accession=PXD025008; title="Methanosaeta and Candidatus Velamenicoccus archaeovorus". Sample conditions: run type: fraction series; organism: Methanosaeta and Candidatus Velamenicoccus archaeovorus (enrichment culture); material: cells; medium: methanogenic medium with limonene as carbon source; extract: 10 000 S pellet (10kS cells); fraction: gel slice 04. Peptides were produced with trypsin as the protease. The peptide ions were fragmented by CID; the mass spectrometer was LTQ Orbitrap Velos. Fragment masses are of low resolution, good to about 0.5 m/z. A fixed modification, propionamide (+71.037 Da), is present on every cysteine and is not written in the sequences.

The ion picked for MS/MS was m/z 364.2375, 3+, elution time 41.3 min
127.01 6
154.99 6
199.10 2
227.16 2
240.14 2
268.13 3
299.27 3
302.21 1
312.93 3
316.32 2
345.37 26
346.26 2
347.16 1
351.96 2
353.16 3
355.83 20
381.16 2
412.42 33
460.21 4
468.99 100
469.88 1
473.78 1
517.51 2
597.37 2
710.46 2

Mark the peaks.
460.21 (y4), 597.37 (y5), 299.27 (y5++), 710.46 (y6), 355.83 (y6++), 412.42 (y7++), 468.99 (y8++), 312.93 (y8+++), 345.37 (y9+++), 154.99 (b2), 268.13 (b3), 381.16 (b4), 127.01 (a2), 353.16 (a4)

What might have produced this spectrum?
GPLLLHVITK, 0.99

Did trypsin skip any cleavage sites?
The peptide contains none.

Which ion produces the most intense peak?
Assignment for m/z 468.99: y8++, i.e. the last 8 residues (LLLHVITK), charge 2+.

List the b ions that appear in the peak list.
b2, b3 and b4.

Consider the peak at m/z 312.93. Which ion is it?
The ion y8+++ gives the peak at m/z 312.93; it corresponds to the last 8 residues (LLLHVITK), charge 3+.